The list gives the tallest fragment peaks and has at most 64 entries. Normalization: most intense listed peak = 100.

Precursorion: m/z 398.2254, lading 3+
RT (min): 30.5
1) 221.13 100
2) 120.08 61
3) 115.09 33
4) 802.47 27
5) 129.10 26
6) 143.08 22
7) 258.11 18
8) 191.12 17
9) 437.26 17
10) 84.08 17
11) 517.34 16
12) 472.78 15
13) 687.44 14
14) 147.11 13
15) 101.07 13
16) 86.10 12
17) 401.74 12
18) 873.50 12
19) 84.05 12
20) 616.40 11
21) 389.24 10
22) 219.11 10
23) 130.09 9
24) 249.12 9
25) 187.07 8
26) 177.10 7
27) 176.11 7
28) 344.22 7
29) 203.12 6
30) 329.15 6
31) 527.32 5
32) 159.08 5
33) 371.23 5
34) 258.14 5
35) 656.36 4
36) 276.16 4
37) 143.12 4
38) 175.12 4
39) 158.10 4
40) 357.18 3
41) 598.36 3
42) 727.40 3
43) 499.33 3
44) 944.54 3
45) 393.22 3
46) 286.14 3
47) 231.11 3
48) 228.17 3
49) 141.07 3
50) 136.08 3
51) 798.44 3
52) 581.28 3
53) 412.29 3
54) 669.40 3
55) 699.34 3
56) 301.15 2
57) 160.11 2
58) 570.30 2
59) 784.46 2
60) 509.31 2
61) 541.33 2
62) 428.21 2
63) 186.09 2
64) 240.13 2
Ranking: {"TFAADAVKLEK": "secure, 99%"}
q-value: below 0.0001
Source protein: Transaldolase (tal, A0AAU8UHZ5)
Position in protein: 301-311
Peak annotations:
m/z 84.05: imm(E-H2O)
m/z 84.08: imm(K-NH3)
m/z 86.10: imm(L/I)
m/z 115.09: internal AA-CO
m/z 120.08: imm(F)
m/z 129.10: y1-H2O
m/z 130.09: y1-NH3
m/z 143.08: internal AA
m/z 147.11: y1
m/z 159.08: internal AD-CO
m/z 187.07: internal AD
m/z 191.12: internal FA-CO
m/z 219.11: internal FA
m/z 221.13: a2
m/z 228.17: internal VK
m/z 231.11: b2-H2O
m/z 249.12: b2
m/z 258.11: internal AAD
m/z 258.14: y2-H2O
m/z 276.16: y2
m/z 286.14: internal DAV
m/z 329.15: internal AADA
m/z 344.22: y6++
m/z 357.18: internal ADAV
m/z 371.23: y3-H2O
m/z 389.24: y3
m/z 401.74: y7++
m/z 412.29: internal AVKL
m/z 437.26: y8++
m/z 472.78: y9++
m/z 499.33: y4-H2O
m/z 517.34: y4
m/z 616.40: y5
m/z 687.44: y6
m/z 784.46: y7-H2O
m/z 802.47: y7
m/z 873.50: y8
m/z 944.54: y9

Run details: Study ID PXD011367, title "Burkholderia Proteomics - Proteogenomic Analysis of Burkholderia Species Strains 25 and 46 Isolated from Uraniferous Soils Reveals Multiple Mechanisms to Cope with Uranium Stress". The sample is from Burkholderia sp. H5.7(2011). The sample: strain: SRS-46; genome: SAMN08567954; material: cells; treatment: uranyl nitrate; dose: 1000 µM uranium; time: 1 day; medium: 4 M medium with 0.04% yeast extract. Digestion of the proteins employed trypsin. Data acquired on Q Exactive.